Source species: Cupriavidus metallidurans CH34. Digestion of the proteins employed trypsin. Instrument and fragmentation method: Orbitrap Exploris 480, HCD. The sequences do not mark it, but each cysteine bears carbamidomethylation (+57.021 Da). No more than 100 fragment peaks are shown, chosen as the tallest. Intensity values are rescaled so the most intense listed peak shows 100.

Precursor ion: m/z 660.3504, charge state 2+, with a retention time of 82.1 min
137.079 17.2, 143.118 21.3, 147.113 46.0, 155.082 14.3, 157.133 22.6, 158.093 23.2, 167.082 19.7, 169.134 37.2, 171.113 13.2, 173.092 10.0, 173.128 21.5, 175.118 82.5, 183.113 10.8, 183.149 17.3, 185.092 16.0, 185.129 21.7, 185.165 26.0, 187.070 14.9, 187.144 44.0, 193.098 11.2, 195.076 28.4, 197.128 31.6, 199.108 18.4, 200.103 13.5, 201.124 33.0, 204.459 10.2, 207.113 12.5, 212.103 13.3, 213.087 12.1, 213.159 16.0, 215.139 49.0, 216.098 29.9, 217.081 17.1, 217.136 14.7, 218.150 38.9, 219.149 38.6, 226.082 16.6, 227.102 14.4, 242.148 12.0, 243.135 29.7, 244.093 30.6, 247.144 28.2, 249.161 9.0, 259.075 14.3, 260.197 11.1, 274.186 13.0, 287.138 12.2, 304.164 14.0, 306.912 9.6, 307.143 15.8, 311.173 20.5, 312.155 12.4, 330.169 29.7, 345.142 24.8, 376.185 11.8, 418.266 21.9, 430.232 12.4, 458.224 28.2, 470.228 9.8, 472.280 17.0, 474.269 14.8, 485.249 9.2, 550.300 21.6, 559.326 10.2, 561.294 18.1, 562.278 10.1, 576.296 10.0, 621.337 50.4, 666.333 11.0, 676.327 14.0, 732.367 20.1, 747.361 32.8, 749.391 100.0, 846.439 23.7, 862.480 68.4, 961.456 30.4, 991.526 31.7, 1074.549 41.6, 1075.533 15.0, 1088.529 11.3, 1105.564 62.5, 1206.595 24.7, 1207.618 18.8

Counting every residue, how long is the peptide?
11 residues in total.

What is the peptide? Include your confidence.
1. ITNEIQAFVER | very high

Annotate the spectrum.
y1-NH3 at 158.093, y1 at 175.118, a2 at 187.144, b2-H2O at 197.128, b2 at 215.139, y2-NH3 at 287.138, y2 at 304.164, y5^2+ at 311.173, b3-NH3 at 312.155, int(TNE) at 345.142, int(FVE) at 376.185, a4 at 430.232, b4 at 458.224, y4 at 550.300, y5 at 621.337, y6-NH3 at 732.367, y6 at 749.391, y7 at 862.480, y8 at 991.526, y9-NH3 at 1088.529, y9 at 1105.564, y10 at 1206.595

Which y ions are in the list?
y1, y2, y4, y5, y6, y7, y8, y9 and y10.

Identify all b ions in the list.
b2 and b4.

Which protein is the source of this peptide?
CTP synthase (pyrG, Q1LPI8), residues 118 to 128.

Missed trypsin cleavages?
None.